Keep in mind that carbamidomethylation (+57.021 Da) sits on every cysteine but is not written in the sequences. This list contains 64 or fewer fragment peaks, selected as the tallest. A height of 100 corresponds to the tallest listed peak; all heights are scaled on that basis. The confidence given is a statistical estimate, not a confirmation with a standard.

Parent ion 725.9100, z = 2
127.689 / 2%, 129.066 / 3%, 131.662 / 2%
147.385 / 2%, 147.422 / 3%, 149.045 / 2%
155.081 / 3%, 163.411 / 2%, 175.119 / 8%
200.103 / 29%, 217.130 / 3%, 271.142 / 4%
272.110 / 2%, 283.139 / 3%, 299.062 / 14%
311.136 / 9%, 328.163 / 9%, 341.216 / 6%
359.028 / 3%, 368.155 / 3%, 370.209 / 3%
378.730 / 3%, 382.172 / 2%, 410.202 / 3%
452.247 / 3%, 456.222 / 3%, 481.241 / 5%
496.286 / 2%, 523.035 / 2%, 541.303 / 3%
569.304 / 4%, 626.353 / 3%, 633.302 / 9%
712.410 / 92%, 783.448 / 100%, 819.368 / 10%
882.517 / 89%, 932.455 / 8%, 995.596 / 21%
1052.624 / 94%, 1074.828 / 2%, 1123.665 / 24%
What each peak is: y1 +R = 175.12, y8 = 712.41, y9 +A = 783.45, y10 +V = 882.52, y11 +L = 995.60, y12 +G = 1052.62, y13 +A = 1123.67, y14++ +Q = 626.35, b2 +GA = 129.07, b3 +A = 200.10, b4 +Q = 328.16, b6 +AG = 456.22, b7 +L = 569.30, y6-NH3 = 541.30, b4-NH3 = 311.14, b5-NH3 = 382.17, internal-PG = 155.08, internal-AAQ = 271.14, internal-AGLV = 341.22, internal-QAGL = 370.21
Match: GAAQAGLVAPGAAAAVR - 99%
Modifications: none
Calculated mass: 1449.8052 Da
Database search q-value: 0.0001
Observed mass: 1449.805 Da

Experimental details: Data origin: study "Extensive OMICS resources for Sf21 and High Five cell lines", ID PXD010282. Species in the dataset: Spodoptera frugiperda and Trichoplusia ni. Experimental condition: strain: High Five; material: cells; extract: tryptic peptides, high pH reversed-phase prefractionated; method: MaxQuant Andromeda peak list, HCD FTMS. Proteins were proteolysed with trypsin. Fragment peaks have been charge-reduced to 1+ wherever their charge could be determined.